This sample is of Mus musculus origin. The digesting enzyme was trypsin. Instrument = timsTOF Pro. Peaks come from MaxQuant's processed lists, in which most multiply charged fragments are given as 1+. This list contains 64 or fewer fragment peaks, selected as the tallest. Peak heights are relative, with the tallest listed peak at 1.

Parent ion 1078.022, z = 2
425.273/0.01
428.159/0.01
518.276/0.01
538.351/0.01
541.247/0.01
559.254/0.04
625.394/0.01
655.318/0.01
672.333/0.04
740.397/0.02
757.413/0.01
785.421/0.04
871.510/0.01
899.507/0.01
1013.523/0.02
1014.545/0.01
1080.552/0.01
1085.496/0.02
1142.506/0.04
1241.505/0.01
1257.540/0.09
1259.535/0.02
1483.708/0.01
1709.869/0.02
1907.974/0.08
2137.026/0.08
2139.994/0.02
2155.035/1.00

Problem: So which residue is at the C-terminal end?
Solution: Arginine [R].

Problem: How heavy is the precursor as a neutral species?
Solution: Applying (m/z − 1.00728) × 2 yields 2154.029 Da.

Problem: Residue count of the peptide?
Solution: Its length is 20 residues.

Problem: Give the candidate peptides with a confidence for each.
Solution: C[+57.0215]SPTLLLLN[+0.9840]GQAAC[+57.0215]HSAQGR
P(correct): 99%

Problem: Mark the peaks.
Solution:
518.276,y5
655.318,y6
1085.496,y10
1142.506,y11
1257.540,y12
1483.708,y14
1709.869,y16
1907.974,y18
559.254,b5
672.333,b6
785.421,b7
1013.523,b9
428.159,b4-H2O
541.247,b5-H2O
2155.035,precursor
425.273,int. PTLL

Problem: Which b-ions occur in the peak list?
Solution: b5, b6, b7 and b9.